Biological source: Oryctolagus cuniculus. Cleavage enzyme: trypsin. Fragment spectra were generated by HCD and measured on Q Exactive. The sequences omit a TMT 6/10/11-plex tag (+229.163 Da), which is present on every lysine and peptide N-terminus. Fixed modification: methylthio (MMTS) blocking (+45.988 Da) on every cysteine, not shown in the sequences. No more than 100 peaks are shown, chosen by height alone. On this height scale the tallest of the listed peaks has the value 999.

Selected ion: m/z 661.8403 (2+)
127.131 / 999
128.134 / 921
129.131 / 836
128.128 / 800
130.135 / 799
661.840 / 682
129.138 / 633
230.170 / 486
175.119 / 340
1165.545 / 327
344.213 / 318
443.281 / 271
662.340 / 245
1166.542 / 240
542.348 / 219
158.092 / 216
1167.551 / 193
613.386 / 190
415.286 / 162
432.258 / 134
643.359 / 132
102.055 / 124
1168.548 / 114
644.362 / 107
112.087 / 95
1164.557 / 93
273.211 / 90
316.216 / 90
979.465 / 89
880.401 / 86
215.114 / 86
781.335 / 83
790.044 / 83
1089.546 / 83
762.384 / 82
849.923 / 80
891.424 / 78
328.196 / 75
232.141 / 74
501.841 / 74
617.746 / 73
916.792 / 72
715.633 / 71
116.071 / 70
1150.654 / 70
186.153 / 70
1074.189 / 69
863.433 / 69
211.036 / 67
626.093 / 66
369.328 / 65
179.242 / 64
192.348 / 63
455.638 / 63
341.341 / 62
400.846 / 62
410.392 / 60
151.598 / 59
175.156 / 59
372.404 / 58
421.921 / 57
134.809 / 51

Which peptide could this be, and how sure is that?
NVVACESLGR (confidence 99%)

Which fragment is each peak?
| m/z | ion |
|---|---|
| 175.119 | y1 |
| 232.141 | y2 |
| 432.258 | y4 |
| 781.335 | y7 |
| 880.401 | y8 |
| 979.465 | y9 |
| 344.213 | b1 |
| 443.281 | b2 |
| 542.348 | b3 |
| 613.386 | b4 |
| 762.384 | b5 |
| 891.424 | b6 |
| 158.092 | y1-NH3 |
| 215.114 | y2-NH3 |
| 328.196 | y3-NH3 |
| 316.216 | a1 |
| 415.286 | a2 |
| 863.433 | a6 |
| 661.840 | precursor²⁺ |
| 102.055 | immonium E |
| 112.087 | immonium R-NH3 |
| 230.170 | cleaved tag |
| 127.131 | reporter |
| 128.128 | reporter |
| 128.134 | reporter |
| 129.131 | reporter |
| 129.138 | reporter |
| 130.135 | reporter |
| 662.340 | precursor²⁺ 13C |

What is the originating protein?
Large ribosomal subunit protein uL18m (MRPL18, A0A5F9DPS5), residues 173 to 182.

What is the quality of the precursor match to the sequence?
The theoretical value, m/z 661.8415, yields a relative error of -1.9 ppm.

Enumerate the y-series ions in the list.
y1, y2, y4, y7, y8 and y9.